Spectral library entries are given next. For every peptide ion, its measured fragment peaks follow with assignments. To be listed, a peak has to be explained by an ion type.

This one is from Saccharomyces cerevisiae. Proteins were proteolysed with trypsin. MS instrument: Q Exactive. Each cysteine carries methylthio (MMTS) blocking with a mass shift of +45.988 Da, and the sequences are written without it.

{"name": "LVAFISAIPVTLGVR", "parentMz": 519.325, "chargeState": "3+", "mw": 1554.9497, "masses": [120.0805,169.1329,175.1184,185.1646,197.1279,213.1592,254.1491,272.1594,284.1952,331.2078,362.2281,371.2324,444.2920,545.3383,644.4061,741.4586], "heights": [14,26,12,13,14,9,5,3,5,12,4,15,8,52,21,100], "ion": ["imm. F","int. PV-CO","y1","a2","int. PV","b2","int. ISA-H2O","int. ISA","b3","y3","y7-H2O^2","y7^2","y4","y5","y6","y7"]}
Estimated probability: 99%

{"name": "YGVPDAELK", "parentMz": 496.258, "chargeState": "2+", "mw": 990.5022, "masses": [70.0657,72.0813,84.0446,84.0811,86.0968,102.0554,129.1022,130.0861,136.0756,147.1122,193.0961,213.0861,221.0919,260.1957,284.1226,336.6814,413.1644,460.2756,526.2499,575.3015,672.3540,828.4391], "heights": [28,100,7,18,93,3,26,11,69,17,11,7,56,12,7,4,26,26,6,5,84,6], "ion": ["imm. P","imm. V","imm. E-H2O","imm. K-NH3","imm. L/I","imm. E","y1-H2O","y1-NH3","imm. Y","y1","a2","int. PD","b2","y2","int. PDA","y6^2","int. PDAE","y4","int. PDAEL","y5","y6","y8"]}
Estimated probability: 99%

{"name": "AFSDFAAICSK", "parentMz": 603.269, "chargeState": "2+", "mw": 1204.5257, "masses": [84.0808,86.0967,120.0807,129.1019,147.1125,191.1174,219.1125,234.1450,290.1490,334.1388,383.1397,421.1683,496.2241,567.2583,638.2949,785.3694,987.4241], "heights": [6,41,100,17,14,72,19,7,5,5,28,7,19,6,13,17,30], "ion": ["imm. K-NH3","imm. L/I","imm. F","y1-H2O","y1","a2","b2","y2","int. FAA","int. DFA","y3","b4","y4","y5","y6","y7","y9"]}
Estimated probability: 99%

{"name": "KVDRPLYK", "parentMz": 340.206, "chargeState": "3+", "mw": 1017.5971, "masses": [72.0812,84.0811,86.0967,112.0869,129.1020,130.0859,136.0753,147.1123,211.1438,310.1752,334.5296,346.7076,371.2021,396.2231,437.2469,445.7567,482.2729,692.4092,791.4341], "heights": [14,100,22,2,25,13,20,13,2,5,4,3,3,4,2,18,3,2,3], "ion": ["imm. V","imm. K-NH3","imm. L/I","imm. R-NH3","y1-H2O","y1-NH3","imm. Y","y1","b2-NH3","y2","precursor-NH3^3","b6-NH3^2","int. VDR","y6^2","y7-NH3^2","y7^2","b4-NH3","b6-NH3","y6"]}
Estimated probability: 99%

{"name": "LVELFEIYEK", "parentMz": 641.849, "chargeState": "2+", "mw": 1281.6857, "masses": [102.0549,120.0803,129.1017,136.0752,147.1120,185.1639,201.1219,213.1589,215.1378,229.1172,243.1332,324.1935,342.2003,390.2000,439.2180,519.2419,552.2987,681.3348,828.4112,941.4909,1070.5267], "heights": [6,32,20,21,18,100,6,45,8,5,6,5,8,17,30,6,21,7,23,8,43], "ion": ["imm. E","imm. F","y1-H2O","imm. Y","y1","a2","int. VE-CO","b2","int. EL-CO","int. VE","int. EL","b3-H2O","b3","int. ELF","y3","int. ELFE","y4","y5","y6","y7","y8"]}
Estimated probability: 99%